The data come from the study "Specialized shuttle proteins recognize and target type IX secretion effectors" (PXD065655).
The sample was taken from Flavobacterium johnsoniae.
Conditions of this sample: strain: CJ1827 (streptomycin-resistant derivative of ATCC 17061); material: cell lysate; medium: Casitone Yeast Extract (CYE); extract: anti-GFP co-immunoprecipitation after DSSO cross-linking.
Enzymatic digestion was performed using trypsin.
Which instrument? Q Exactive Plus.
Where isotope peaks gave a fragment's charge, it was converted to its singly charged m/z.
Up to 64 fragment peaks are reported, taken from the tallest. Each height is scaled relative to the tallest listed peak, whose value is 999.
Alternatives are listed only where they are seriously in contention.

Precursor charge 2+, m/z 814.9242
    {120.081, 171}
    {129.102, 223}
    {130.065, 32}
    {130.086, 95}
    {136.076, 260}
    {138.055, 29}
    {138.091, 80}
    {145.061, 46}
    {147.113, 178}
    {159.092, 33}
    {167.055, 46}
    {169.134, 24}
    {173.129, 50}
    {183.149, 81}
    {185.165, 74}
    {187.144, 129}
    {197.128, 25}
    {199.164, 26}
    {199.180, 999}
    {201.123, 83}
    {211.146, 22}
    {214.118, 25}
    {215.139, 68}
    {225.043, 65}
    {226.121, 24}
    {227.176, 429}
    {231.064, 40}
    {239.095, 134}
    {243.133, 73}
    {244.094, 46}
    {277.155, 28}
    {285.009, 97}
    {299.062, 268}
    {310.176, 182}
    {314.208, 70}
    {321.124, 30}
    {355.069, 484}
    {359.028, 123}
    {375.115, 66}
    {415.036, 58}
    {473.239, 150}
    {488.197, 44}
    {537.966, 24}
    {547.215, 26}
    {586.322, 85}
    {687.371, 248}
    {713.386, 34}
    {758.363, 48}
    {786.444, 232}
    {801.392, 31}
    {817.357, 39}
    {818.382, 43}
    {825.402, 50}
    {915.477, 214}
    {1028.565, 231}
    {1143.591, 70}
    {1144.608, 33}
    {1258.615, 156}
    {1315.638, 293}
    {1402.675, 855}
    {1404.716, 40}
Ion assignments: 147.113 (y(1)+ +K), 310.176 (y(2)+ +Y), 473.239 (y(3)+ +Y), 586.322 (y(4)+ +L), 687.371 (y(5)+ +T), 786.444 (y(6)+ +V), 915.477 (y(7)+ +E), 1028.565 (y(8)+ +L), 1143.591 (y(9)+ +D), 1258.615 (y(10)+ +N[+0.9840]), 1315.638 (y(11)+ +G), 1402.675 (y(12)+ +S), 227.176 (b(2)+ +LL), 314.208 (b(3)+ +S), 129.102 (y(1)-H2O+), 130.086 (y(1)-NH3+), 825.402 (b(8)-H2O+), 199.180 (a(2)+), 145.061 (int(SG)), 173.129 (int(LS-CO)), 187.144 (int(TL-CO)), 197.128 (int(TL-H2O)), 201.123 (int(LS)), 215.139 (int(TL)), 243.133 (int(LE)), 277.155 (int(LY)), 375.115 (int(SGN[+0.9840]D)), 136.076 (imm Y)
ID: LLSGN[+0.9840]DLEVTLYYK 99%
Calculated mass: 1627.8345 Da
From protein: Putative auto-transporter adhesin, head GIN domain (SAMN05444388_101928, A0A1M5HMU5)
Residues: 76-89
Protein's organism: Flavobacterium johnsoniae
Precursor neutral mass: 1627.834 Da